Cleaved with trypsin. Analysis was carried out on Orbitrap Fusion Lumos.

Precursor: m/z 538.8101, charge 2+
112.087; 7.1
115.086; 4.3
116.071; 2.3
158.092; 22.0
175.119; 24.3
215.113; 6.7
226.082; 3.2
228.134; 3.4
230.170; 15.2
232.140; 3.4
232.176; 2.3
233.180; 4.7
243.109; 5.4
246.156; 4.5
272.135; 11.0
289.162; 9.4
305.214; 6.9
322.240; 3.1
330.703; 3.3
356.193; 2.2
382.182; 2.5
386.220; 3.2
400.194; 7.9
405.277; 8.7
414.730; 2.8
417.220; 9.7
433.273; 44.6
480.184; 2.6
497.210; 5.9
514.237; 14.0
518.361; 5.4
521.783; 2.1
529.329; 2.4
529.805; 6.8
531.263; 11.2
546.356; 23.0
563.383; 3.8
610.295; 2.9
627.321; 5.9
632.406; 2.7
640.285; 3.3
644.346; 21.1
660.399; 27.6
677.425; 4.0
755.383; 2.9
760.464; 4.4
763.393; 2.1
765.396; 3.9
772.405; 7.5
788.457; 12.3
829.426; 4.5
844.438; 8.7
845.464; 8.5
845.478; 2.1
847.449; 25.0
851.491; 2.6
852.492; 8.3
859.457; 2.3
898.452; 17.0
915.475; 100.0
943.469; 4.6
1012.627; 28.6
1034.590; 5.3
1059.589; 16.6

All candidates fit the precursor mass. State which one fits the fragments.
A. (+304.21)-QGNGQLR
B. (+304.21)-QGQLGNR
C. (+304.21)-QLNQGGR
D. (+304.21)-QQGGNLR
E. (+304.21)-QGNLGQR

It is C, (+304.21)-QLNQGGR. For the b and y ions, the match counts are 3 for A, 5 for B, 11 for C, 3 for D and 3 for E.

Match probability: 0.99
Labelled peaks:
- 112.087: immonium R-17
- 158.092: y1-17
- 175.119: y1
- 215.113: y2-17
- 228.134: internal LN
- 232.140: y2
- 243.109: internal NQ
- 272.135: y3-17
- 289.162: y3
- 305.214: intact tag
- 356.193: internal LNQ
- 400.194: y4-17
- 405.277: a1
- 417.220: y4
- 433.273: b1
- 514.237: y5-17
- 518.361: a2
- 529.329: b2-17
- 529.805: precursor-18(2+)
- 531.263: y5
- 546.356: b2
- 627.321: y6-17
- 632.406: a3
- 644.346: y6
- 660.399: b3
- 760.464: a4
- 788.457: b4
- 845.478: b5